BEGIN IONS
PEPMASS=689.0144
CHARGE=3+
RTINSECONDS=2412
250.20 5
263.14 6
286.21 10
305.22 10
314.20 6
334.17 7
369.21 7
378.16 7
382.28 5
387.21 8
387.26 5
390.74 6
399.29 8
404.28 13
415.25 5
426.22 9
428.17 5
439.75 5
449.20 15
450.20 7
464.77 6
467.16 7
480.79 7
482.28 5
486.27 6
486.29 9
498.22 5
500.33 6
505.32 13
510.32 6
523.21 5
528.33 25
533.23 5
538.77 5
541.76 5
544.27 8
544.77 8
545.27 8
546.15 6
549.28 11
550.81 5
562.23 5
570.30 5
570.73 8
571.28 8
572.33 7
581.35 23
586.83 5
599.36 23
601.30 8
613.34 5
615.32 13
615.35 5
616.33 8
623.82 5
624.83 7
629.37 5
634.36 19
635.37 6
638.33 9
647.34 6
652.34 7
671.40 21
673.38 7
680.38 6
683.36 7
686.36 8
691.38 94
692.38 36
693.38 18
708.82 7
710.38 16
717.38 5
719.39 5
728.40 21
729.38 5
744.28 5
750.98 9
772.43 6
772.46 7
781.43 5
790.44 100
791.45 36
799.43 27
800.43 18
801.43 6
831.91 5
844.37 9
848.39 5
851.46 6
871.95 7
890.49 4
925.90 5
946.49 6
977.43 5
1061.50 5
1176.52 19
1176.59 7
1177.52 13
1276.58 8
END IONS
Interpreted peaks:
b3	286.21
y3	305.22
b4	399.29
y4	404.28
y5	505.32
b5-H2O	510.32
b5	528.33
b6-H2O	581.35
b6	599.36
y6	634.36
y6 isotope	635.37
b12^2+	638.33
y7-H2O	673.38
y7	691.38
y7 isotope	692.38
b7-H2O	710.38
b7	728.40
b7 isotope	729.38
y8	790.44
y8 isotope	791.45
b8	799.43
b8 isotope	800.43
y17^2+	890.49
b9	946.49
b10	1061.50
b11	1176.52
Peptide candidates:
1. IATLEAEAFDDVVGETVGKT	very high, 99%
PTMs: none
Monoisotopic mass: 2064.0263 Da
Bond coverage: 15 of 19
Protein: Microtubule-associated protein 4 (MAP4, P27816)
Observed mass: 2064.021 Da
Termini: one end was not made by the enzyme
Residues whose order the peaks leave open: I1-T3, G18-T20

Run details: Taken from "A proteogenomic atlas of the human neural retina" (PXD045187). Biological source: Homo sapiens. Digestion: chymotrypsin. Instrument: timsTOF Pro 2. MS2 resolution: low (0.5 m/z tolerance).